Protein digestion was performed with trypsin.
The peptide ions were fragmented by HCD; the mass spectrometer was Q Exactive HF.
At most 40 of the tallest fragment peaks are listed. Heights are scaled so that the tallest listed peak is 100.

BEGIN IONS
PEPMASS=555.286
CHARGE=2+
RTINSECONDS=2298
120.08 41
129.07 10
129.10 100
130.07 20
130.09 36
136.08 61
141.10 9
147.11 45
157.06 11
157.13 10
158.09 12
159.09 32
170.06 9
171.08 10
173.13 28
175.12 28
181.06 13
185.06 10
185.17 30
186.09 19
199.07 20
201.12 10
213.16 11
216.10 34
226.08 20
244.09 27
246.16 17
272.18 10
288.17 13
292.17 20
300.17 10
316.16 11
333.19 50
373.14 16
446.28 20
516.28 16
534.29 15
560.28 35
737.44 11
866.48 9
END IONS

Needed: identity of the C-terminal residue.
Lysine (K).

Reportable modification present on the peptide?
Negative.

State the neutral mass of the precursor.
(m/z − 1.00728) × 2 = 1108.557 Da.

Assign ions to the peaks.
147.11 is y1, 333.19 is y2, 446.28 is y3, 866.48 is y6, 244.09 is b2, 129.10 is y1-H2O, 130.09 is y1-NH3, 316.16 is y2-NH3, 226.08 is b2-H2O, 216.10 is a2, 534.29 is YEKL internal, 136.08 is imm(Y), 159.09 is imm(W)

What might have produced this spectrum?
ENYEKLWK
Estimated probability: 0.90
Other candidates: ENEYKLWK, 0.10
The peaks leave doubt about the order of one residue pair.

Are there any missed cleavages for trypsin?
It contains 1, located after K5.

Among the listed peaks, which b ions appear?
b2.